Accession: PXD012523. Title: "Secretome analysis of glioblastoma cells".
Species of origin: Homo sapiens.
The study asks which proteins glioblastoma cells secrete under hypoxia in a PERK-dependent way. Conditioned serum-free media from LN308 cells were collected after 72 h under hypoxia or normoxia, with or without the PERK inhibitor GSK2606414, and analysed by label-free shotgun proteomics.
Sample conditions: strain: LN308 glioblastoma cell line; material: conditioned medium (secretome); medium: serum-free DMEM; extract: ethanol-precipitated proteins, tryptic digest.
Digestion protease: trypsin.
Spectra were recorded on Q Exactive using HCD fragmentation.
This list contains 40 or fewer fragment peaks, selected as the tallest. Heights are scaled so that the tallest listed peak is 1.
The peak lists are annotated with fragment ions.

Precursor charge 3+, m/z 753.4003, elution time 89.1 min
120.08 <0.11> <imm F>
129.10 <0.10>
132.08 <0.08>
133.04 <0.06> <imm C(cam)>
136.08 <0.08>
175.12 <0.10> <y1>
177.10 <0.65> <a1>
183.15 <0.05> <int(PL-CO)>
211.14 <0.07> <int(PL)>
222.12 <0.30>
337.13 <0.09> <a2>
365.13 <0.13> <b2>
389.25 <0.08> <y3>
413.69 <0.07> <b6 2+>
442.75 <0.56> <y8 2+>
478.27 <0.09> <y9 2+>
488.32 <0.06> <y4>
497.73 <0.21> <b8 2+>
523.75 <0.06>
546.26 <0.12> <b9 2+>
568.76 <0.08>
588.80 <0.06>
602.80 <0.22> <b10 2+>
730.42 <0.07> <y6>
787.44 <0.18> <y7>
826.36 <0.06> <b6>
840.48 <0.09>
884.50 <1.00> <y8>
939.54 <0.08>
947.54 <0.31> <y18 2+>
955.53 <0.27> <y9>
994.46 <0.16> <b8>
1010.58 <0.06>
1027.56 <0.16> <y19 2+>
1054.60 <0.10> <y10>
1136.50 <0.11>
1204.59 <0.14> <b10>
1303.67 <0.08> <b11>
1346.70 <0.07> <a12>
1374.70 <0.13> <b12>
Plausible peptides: {"(cam)-FC(cam)GTFRPAPLVAPGNQVTLR": "leaning"}
Measured neutral mass: 2257.179 Da